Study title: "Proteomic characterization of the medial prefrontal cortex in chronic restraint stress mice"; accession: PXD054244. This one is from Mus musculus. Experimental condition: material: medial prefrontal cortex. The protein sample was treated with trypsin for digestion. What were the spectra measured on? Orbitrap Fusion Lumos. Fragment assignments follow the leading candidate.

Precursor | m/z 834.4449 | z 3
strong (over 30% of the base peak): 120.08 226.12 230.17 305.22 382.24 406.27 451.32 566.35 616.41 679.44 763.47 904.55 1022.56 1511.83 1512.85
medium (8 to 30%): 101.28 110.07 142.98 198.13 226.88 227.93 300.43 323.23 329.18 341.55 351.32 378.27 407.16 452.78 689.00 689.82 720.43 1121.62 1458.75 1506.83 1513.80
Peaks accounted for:
120.08 → immonium F
198.13 → int(PQ-CO)
226.12 → int(PQ)
305.22 → cleaved tag
378.27 → a1
406.27 → b1
407.16 → int(FSDG)
451.32 → y1
452.78 → y5 2+
566.35 → y2
616.41 → b3
679.44 → y3
763.47 → b4
904.55 → y5
1022.56 → b7
1121.62 → b8
Interpretation: [TMTpro]-TPLFSDGVEMDTPQLDK[TMTpro] - almost certain
Molecular formula: C98[13C]14H179N21[15N]4O36S
Monoisotopic mass: 2500.3016 Da
Error: +4.5 ppm
Bonds covered: 9 of 16
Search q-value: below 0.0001
Protein: HECT-type E3 ubiquitin transferase (Herc1, E9PZP8)
Measured neutral mass: 2500.313 Da
Residues whose order the peaks leave open: P2-L3, S5-G7, E9-T12, P13-Q14